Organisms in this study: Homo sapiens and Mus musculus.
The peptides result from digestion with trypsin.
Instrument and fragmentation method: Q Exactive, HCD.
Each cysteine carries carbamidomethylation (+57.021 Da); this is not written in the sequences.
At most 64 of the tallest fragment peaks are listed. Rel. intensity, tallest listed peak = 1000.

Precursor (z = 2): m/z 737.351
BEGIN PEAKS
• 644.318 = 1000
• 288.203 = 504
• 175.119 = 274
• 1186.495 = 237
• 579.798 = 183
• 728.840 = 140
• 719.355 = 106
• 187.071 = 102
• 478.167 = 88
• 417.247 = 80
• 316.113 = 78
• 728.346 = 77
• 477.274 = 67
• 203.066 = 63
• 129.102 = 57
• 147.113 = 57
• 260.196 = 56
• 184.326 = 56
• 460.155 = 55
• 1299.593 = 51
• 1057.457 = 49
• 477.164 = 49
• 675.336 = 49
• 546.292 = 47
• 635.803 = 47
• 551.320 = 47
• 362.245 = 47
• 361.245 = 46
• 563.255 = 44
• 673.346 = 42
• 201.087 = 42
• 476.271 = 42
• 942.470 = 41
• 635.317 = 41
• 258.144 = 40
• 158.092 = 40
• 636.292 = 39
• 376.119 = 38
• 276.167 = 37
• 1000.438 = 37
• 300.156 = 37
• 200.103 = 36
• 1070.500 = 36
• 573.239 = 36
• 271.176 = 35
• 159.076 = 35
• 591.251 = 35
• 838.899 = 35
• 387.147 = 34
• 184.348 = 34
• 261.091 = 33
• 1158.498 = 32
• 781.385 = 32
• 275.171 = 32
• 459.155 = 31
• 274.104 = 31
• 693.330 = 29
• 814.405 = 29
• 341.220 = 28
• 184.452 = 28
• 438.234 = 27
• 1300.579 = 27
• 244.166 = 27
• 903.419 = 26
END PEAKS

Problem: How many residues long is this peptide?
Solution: Its length is 12 residues.

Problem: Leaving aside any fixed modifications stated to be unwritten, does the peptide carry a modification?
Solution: Nope.

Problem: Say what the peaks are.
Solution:
m/z 175.119: y1 +R
m/z 288.203: y2 +L
m/z 417.247: y3 +E
m/z 546.292: y4 +E
m/z 675.336: y5 +E
m/z 579.798: y9^2+
m/z 644.318: y10^2+ +E
m/z 187.071: b2 +AD
m/z 316.113: b3 +E
m/z 387.147: b4 +A
m/z 1057.457: b9
m/z 1186.495: b10 +E
m/z 1299.593: b11 +L
m/z 158.092: y1-NH3
m/z 271.176: y2-NH3
m/z 814.405: y6-NH3
m/z 942.470: y7-NH3
m/z 635.317: y10-H2O^2+
m/z 635.803: y10-NH3^2+
m/z 159.076: a2
m/z 1158.498: a10
m/z 728.346: prec-H2O^2+
m/z 728.840: prec-NH3^2+
m/z 200.103: int. AQ
m/z 201.087: int. EA

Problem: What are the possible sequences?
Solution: ADEAQQREEELR
Certainty: 99%

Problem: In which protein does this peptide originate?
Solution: FYVE and coiled-coil domain-containing protein 1 (FYCO1, Q9BQS8, Homo sapiens), residues 860 to 871.

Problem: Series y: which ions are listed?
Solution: y1, y2, y3, y4, y5, y9 and y10.

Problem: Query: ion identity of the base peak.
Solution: m/z 644.318 is labelled y10^2+, which refers to the last 10 residues (EAQQREEELR), charge 2+.